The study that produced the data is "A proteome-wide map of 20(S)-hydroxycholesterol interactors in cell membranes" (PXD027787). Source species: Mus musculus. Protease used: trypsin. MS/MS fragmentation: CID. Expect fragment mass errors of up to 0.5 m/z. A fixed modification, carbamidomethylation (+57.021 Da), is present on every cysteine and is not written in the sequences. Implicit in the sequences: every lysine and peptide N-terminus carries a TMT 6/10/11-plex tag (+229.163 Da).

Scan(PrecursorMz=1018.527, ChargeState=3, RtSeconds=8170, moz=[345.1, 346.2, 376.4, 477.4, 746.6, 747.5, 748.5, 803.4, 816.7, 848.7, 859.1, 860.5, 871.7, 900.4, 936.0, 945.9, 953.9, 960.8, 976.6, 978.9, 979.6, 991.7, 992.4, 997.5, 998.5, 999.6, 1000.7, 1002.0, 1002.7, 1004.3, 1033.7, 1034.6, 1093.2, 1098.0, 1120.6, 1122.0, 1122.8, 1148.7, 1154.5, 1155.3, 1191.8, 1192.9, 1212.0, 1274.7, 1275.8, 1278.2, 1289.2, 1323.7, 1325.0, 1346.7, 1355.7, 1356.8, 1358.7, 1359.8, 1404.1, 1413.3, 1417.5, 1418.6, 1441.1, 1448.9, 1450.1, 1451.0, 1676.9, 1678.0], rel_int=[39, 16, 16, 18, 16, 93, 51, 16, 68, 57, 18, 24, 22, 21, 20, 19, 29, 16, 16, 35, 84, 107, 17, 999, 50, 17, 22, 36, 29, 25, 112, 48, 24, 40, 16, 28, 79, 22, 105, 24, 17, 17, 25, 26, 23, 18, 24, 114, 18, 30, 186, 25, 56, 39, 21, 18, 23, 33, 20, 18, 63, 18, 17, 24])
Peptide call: N(deam)GTEDLPYAM(ox)KPIDYYTETK
Confidence in the match: 70%
Peak labels:
* 345.1 = b1
* 747.5 = b5
* 748.5 = b5 13C
* 848.7 = b11++
* 860.5 = b6
* 953.9 = b13++
* 1033.7 = y6
* 1034.6 = y6 13C
* 1098.0 = y14++
* 1148.7 = y7
* 1154.5 = y15++
* 1289.2 = b18++
* 1358.7 = y9
* 1359.8 = y9 13C